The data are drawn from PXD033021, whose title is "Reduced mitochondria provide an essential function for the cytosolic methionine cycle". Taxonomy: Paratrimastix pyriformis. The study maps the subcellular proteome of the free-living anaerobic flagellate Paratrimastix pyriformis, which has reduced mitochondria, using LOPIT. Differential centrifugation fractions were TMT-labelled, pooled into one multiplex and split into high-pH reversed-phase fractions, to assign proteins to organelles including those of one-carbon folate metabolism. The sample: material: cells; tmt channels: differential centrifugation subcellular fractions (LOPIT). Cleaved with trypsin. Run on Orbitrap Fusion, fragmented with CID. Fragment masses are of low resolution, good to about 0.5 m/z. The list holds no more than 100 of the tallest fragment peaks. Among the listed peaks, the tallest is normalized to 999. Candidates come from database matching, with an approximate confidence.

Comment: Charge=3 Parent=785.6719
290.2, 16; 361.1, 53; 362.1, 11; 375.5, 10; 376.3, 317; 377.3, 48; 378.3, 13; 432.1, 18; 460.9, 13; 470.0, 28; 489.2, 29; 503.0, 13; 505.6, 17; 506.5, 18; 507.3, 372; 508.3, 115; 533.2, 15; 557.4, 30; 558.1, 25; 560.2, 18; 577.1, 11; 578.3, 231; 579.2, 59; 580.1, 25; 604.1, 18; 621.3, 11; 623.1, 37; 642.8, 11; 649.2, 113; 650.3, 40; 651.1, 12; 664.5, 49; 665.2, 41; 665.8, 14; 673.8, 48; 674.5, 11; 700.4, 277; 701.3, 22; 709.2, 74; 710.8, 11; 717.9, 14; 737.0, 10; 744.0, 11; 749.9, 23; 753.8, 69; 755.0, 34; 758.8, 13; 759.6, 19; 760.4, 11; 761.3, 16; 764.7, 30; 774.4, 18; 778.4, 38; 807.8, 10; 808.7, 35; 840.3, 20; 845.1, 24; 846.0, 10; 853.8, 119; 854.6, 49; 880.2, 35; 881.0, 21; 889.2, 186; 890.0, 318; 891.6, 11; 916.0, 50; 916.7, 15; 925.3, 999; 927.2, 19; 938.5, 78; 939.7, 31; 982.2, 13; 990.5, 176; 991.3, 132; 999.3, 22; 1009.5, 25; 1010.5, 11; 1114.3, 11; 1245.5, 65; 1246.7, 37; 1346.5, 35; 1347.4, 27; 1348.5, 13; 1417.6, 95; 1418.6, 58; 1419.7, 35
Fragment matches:
| m/z | ion |
|---|---|
| 376.3 | y1 +K[TMT6plex] |
| 507.3 | y2 +M |
| 649.2 | y4 +AA |
| 778.4 | y5 +E |
| 938.5 | y6 +C[Carbamidomethyl] |
| 1009.5 | y7 +A |
| 999.3 | b6 |
| 1245.5 | b8 +DM |
| 1346.5 | b9 +T |
| 673.8 | b9++ |
| 1417.6 | b10 +A |
| 709.2 | b10++ |
| 853.8 | b12++ +C[Carbamidomethyl]E |
| 925.3 | b14++ +AA |
| 990.5 | b15++ +M |
| 489.2 | y2-H2O |
| 749.9 | y11-H2O++ |
| 700.4 | b10-H2O++ |
| 916.0 | b14-H2O++ |
| 578.3 | b3 or y3 |
| 889.2 | b13++ or y13++ |
| 377.3 | y1 iso1 |
| 508.3 | y2 iso1 |
| 650.3 | y4 iso1 |
| 939.7 | y6 iso1 |
| 1010.5 | y7 iso1 |
| 1347.4 | b9 iso1 |
| 1418.6 | b10 iso1 |
Peptide: [TMT6plex]-STC[Carbamidomethyl]NM[Oxidation]C[Carbamidomethyl]DMTAC[Carbamidomethyl]EAAMK[TMT6plex], 0.99
Modified residues: a TMT 6/10/11-plex tag on the N-terminus, carbamidomethylation on C3, oxidation on M5, carbamidomethylation on C6, carbamidomethylation on C11 and a TMT 6/10/11-plex tag on K16
Elemental formula: C85[13C]8H157N23[15N]2O33S6
Theoretical neutral mass: 2353.9909 Da
Error: +1.3 ppm
Intensity explained: 69%
Cleavages seen: 8 of 15
Species: Paratrimastix pyriformis
Measured neutral mass: 2353.994 Da
Residues the ladder does not order: S1-C6, D7-M8